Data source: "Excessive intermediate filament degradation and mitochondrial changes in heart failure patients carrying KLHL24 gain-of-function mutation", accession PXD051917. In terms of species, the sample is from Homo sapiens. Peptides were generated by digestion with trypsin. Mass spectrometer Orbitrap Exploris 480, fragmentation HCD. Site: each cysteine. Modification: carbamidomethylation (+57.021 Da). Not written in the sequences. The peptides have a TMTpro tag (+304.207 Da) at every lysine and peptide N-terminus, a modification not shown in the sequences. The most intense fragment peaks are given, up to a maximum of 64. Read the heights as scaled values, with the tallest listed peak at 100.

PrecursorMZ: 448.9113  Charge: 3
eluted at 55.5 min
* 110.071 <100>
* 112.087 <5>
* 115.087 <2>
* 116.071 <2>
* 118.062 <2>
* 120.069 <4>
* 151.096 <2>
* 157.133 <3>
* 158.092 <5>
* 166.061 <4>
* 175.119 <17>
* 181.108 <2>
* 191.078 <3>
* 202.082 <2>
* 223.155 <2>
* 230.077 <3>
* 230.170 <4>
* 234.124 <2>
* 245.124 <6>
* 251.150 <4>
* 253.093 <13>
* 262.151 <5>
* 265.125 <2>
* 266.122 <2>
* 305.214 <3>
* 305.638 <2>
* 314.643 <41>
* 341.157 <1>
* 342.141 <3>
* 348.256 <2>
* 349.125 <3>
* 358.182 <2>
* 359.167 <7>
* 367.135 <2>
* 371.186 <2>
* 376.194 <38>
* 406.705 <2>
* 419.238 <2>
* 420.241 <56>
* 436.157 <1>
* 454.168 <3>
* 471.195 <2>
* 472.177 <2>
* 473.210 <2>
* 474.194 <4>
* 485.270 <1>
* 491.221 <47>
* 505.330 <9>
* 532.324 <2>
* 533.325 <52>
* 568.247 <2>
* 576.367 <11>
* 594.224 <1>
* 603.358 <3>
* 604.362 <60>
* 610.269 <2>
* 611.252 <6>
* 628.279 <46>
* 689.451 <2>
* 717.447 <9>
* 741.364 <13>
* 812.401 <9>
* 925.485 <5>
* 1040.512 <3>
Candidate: DLAIHDNSR
How sure: 99%
PTMs: only the fixed ones | Calculated monoisotopic mass: 1343.7118 Da | Share of listed intensity explained: 91% | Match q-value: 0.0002 | Source protein: Protein unc-45 homolog B (UNC45B, Q8IWX7) | Species: Homo sapiens | Measured neutral mass: 1343.712 Da | Order not fixed by the main ion series: none
Peak labels: Imm-H = 110.07, Imm-R-NH3 = 112.09, y1-NH3 = 158.09, y1 = 175.12, internal NS = 202.08, internal IH-CO = 223.16, internal DN = 230.08, y2-NH3 = 245.12, internal IH = 251.15, internal HD = 253.09, y2 = 262.15, whole tag = 305.21, y5-H2O²⁺ = 305.64, y5²⁺ = 314.64, y3-H2O = 358.18, y3-NH3 = 359.17, internal HDN = 367.14, y6²⁺ = 371.19, y3 = 376.19, y7²⁺ = 406.71, b1 = 420.24, internal HDNS = 454.17, y4-H2O = 473.21, y4-NH3 = 474.19, b6²⁺ = 485.27, y4 = 491.22, a2 = 505.33, b2 = 533.33, a3 = 576.37, b3 = 604.36, y5-H2O = 610.27, y5-NH3 = 611.25, y5 = 628.28, a4 = 689.45, b4 = 717.45, y6 = 741.36, y7 = 812.40, y8 = 925.49